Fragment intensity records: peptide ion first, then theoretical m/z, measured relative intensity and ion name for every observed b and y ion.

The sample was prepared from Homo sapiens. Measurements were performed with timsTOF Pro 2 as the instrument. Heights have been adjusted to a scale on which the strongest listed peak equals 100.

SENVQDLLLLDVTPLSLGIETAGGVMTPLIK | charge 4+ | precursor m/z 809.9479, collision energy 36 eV
331.1248	100 "b3"
373.2809	60 "y3"
458.2702	51 "y9++"
558.2518	74 "b5"
673.2787	79 "b6"
786.3628	52 "b7"
899.4469	57 "b8"
1012.5309	46 "b9"
1125.6150	35 "b10"
1240.6420	58 "b11"
1339.7103	6 "b12"
1340.2662	6 "y26++"

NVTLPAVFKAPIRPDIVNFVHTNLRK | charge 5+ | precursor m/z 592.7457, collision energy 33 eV
214.1186	14 "b2"
303.2139	22 "y2"
315.1663	11 "b3"
316.1979	17 "y5++"
384.7274	71 "y6++"
416.2980	24 "y3"
428.2504	15 "b4"
434.2616	33 "y7++"
507.7958	20 "y8++"
521.3082	15 "b10++"
525.3031	12 "b5"
530.3409	14 "y4"
564.8173	13 "y9++"
569.8346	8 "b11++"
596.3402	12 "b6"
614.3515	21 "y10++"
626.3766	24 "b12++"
631.3886	99 "y5"
670.8935	17 "y11++"
695.4086	17 "b7"
728.4070	19 "y12++"
768.4475	100 "y6"
776.9333	34 "y13++"
810.4670	4 "b15++"
854.9839	17 "y14++"
867.0091	15 "b16++"
867.5159	61 "y7"
911.5259	13 "y15++"
916.5433	10 "b17++"
960.0523	81 "y16++"
973.5648	15 "b18++"
995.5709	59 "y17++"
1014.5844	12 "y8"
1059.6184	28 "y18++"
1096.6332	8 "b20++"
1128.6272	16 "y9"
1133.1526	63 "y19++"
1138.6619	14 "b11"
1182.6868	14 "y20++"
1218.2053	17 "y21++"
1227.6957	2 "y10"
1251.7460	7 "b12"
1340.7798	8 "y11"
1373.7976	11 "y24++"
1455.8066	11 "y12"
1552.8595	8 "y13"

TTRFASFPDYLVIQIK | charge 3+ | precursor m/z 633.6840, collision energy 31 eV
357.2496	30 "y6++"
359.2037	12 "b3"
388.2554	21 "y3"
406.2085	28 "b7++"
501.3395	39 "y4"
512.2484	38 "b9++"
544.8212	100 "y9++"
577.3093	29 "b5"
593.7800	9 "b10++"
600.4079	58 "y5"
618.3553	23 "y10++"
650.3220	22 "b11++"
664.3413	46 "b6"
713.4920	30 "y6"
811.4097	41 "b7"
820.4276	27 "b14++"
848.9747	19 "y14++"
876.5553	23 "y7"
991.5823	15 "y8"
1023.4894	60 "b9"
1088.6350	27 "y9"
1186.5527	24 "b10"
1235.7035	10 "y10"
1299.6368	6 "b11"

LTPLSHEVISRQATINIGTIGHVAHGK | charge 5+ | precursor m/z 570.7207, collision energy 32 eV
324.6824	78 "y6++"
325.1870	33 "b6++"
341.1932	59 "y3"
353.1932	81 "y7++"
409.7352	56 "y8++"
412.2303	28 "y4"
460.2591	100 "y9++"
488.7698	59 "y10++"
511.2987	30 "y5"
512.3079	38 "b5"
539.3006	61 "b10++"
545.3118	59 "y11++"
602.3333	43 "y12++"
648.3576	21 "y6"
649.3668	55 "b6"
705.3791	91 "y7"
709.3992	55 "y14++"
716.8990	86 "b13++"
744.9177	37 "y15++"
818.4631	41 "y8"
919.5108	38 "y9"
930.5135	40 "y18++"
937.5283	22 "b17++"
976.5323	69 "y10"
987.0556	40 "y19++"
1036.5898	50 "y20++"
1101.1111	29 "y21++"
1101.6157	50 "b21++"
1203.6593	32 "y12"

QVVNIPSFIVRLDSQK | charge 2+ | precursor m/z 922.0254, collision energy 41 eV
228.1343	100 "b2"
327.2027	90 "b3"
362.2034	78 "y3"
441.2456	62 "b4"
554.3297	69 "b5"
958.5680	53 "y8"
1192.6685	29 "y10"
1289.7212	50 "y11"
1402.8053	54 "y12"
1481.8475	48 "b13"
1516.8481	30 "y13"
1568.8795	57 "b14"

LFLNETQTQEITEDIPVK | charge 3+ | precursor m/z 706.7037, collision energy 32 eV
261.1598	39 "b2"
343.2340	81 "y3"
374.2438	37 "b3"
401.2213	72 "y7++"
456.3181	35 "y4"
457.7633	60 "y8++"
488.2867	79 "b4"
571.3450	50 "y5"
617.3293	63 "b5"
636.8377	62 "y11++"
700.3876	66 "y6"
700.8670	51 "y12++"
718.3770	72 "b6"
801.4352	100 "y7"
846.4356	33 "b7"
914.5193	39 "y8"
929.4756	54 "y16++"
947.4833	34 "b8"
1043.5619	58 "y9"
1171.6205	42 "y10"
1204.5845	25 "b10"
1317.6685	45 "b11"

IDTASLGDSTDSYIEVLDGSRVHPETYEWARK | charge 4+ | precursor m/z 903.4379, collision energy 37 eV
229.1183	100 "b2"
330.1660	82 "b3"
374.2510	65 "y3"
401.2031	44 "b4"
488.2351	81 "b5"
601.3192	52 "b6"
658.3406	57 "b7"
773.3676	34 "b8"
1022.0240	48 "y17++"
1076.4742	35 "b11"
1086.5453	38 "y18++"
1143.0873	65 "y19++"
1216.5824	33 "b23++"
1419.6884	57 "y24++"